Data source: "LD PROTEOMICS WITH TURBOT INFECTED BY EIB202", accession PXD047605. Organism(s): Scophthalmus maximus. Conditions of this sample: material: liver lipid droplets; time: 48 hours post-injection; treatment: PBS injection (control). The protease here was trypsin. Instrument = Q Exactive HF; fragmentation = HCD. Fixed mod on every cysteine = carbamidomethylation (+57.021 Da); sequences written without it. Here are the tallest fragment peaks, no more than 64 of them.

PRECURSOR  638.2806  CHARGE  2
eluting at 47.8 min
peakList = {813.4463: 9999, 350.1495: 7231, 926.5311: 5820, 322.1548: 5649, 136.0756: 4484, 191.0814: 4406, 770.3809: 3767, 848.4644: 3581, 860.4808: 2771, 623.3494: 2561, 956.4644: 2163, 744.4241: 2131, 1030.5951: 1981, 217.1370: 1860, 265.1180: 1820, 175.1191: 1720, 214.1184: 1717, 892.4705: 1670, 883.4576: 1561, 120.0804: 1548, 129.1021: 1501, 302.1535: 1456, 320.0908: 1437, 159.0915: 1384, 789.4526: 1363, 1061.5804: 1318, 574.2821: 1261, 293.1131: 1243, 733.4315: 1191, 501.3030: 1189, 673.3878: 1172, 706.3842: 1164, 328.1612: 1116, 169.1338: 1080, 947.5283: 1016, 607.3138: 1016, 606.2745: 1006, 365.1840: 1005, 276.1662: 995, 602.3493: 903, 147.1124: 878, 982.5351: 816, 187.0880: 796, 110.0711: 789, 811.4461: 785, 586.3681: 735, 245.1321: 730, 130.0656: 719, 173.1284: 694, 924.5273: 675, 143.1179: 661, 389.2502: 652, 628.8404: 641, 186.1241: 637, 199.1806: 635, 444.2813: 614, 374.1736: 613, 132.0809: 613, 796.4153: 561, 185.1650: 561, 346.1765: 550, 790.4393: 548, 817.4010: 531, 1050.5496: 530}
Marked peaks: 175.12 -> y1 | 276.17 -> y2 | 389.25 -> y3 | 623.35 -> y5 | 770.38 -> y6 | 956.46 -> y7 | 320.09 -> b3 | 706.38 -> y6-CH4SO | 892.47 -> y7-CH4SO | 606.27 -> precursor-CH4SO 2+ | 120.08 -> immonium F | 159.09 -> immonium W
Likeliest peptide: DGM(+15.99)WM(+15.99)SFLTR
How sure: very likely, 90%
Modified residues: oxidation on M3 and oxidation on M5
Elemental formula: C55H82N14O17S2
Calculated mass: 1274.5424 Da
Precursor error: +3.3 ppm
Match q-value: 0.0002
Order not fixed by the main ion series: D1-M3, S6-F7
Probable co-eluting peptide: VNNVDFANIIR, charge 2, m/z 637.85; its peaks: 214.12 -> b2 | 328.16 -> b3 | 586.37 -> y5 | 733.43 -> y6 | 848.46 -> y7 | 947.53 -> y8